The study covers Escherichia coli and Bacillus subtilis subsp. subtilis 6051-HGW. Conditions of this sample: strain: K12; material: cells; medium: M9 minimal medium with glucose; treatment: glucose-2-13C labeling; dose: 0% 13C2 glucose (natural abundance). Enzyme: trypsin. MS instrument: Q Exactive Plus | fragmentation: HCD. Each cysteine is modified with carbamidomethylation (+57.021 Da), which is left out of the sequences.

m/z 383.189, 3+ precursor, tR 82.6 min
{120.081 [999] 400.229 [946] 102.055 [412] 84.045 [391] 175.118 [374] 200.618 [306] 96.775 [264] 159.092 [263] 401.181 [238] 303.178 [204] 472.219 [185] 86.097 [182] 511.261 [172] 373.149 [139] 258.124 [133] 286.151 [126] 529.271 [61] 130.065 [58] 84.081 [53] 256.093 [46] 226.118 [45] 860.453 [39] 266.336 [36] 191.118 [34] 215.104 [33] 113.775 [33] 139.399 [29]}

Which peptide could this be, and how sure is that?
VDWAFEPQR
Est. probability: 99%
Alternative assignments: nothing close

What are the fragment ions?
175.118  y1
303.178  y2
400.229  y3
200.618  y3++
529.271  y4
215.104  b2
401.181  b3
472.219  b4
286.151  y2-NH3
511.261  y4-H2O
226.118  int PQ
258.124  int WA
373.149  int DWA
84.045  imm. E-H2O
102.055  imm. E
120.081  imm. F
159.092  imm. W

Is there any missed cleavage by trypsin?
There are none.

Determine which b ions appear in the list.
b2, b3 and b4.

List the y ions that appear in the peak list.
y1, y2, y3 and y4.